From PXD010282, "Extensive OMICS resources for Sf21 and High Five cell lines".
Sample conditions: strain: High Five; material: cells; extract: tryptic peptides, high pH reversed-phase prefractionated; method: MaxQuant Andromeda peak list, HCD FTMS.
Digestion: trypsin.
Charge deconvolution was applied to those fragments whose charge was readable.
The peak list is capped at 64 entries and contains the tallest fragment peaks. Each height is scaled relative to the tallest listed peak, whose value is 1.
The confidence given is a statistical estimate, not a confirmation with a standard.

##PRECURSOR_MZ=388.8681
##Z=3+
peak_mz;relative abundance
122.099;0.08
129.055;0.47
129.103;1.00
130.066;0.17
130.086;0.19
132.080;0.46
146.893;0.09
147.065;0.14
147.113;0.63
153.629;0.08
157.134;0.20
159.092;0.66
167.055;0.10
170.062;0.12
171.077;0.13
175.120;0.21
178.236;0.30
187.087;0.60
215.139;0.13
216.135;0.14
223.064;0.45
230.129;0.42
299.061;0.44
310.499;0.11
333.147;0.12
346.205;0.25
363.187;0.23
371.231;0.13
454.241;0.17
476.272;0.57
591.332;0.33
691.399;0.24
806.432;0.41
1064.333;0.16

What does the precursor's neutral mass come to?
In daltons, 1163.582, from (m/z − 1.00728) × 3.

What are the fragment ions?
y1 +K: 147.11
y3 +SE: 363.19
y4 +L: 476.27
y6 +SK: 691.40
y6^2: 346.21
y7 +D: 806.43
y8^2 +T: 454.24
y1-18: 129.10
y1-17: 130.09
a2: 230.13
imm. W: 159.09

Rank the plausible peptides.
{"AWTDSKLSEK": "99%"}

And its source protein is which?
Large ribosomal subunit protein eL14 (LOC113496656, A0A7E5VUD1, Trichoplusia ni), residues 76 to 85.

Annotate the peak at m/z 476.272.
mz=476.272; ion=y4; description=the last 4 residues (LSEK), charge 1+

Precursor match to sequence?
+0.2 ppm, based on a calculated m/z of 388.8680.

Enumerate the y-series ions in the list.
y1, y3, y4, y6, y7 and y8.